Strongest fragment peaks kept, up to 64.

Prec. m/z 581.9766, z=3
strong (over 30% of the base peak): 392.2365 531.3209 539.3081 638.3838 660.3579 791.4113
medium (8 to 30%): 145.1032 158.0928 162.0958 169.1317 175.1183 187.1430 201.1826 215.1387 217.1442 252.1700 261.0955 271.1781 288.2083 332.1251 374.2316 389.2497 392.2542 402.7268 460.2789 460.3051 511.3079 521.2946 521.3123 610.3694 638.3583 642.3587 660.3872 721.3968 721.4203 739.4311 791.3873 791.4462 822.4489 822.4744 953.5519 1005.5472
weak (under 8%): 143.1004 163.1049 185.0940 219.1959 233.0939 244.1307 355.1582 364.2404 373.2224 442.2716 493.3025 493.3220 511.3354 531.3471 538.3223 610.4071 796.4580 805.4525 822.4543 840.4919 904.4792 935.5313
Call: [iTRAQ8plex]-SFVTTLMEAATLR (99%)
Formula: C70[13C]7H130N19[15N]O23S
Calculated monoisotopic mass: 1742.9544 Da
Precursor mass error: -26.6 ppm
Share of listed intensity explained: 55%
Bond coverage: 11 of 12
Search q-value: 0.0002
From protein: Patellin-6 (Ahy_A02g006524, A0A445EAN9)
Position in protein: 47-59
Matched peaks:
539.3081 b2+
660.3579 y6+
791.4113 y7+
531.3209 y5+
638.3838 b3+
175.1183 y1+
721.4203 b4-H2O+
822.4744 b5-H2O+
187.1430 TL-CO internal
521.2946 b2-H2O+
271.1781 y2-NH3+
460.2789 y4+
739.4311 b4+
642.3587 y6-H2O+
389.2497 y3+
1005.5472 y9+
953.5519 b6+
215.1387 TL internal
158.0928 y1-NH3+
288.2083 y2+
332.1251 MEA internal
904.4792 y8+
244.1307 AAT internal
840.4919 b5+
442.2716 y4-H2O+

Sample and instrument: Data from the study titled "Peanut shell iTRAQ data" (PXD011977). Taxonomy: Arachis hypogaea. Sample conditions: run type: fraction series; material: shell; extract: high-pH reversed-phase peptide fraction; itraq channels: mixed treatment conditions. Cleavage enzyme: trypsin. The instrument in this experiment was TripleTOF 5600.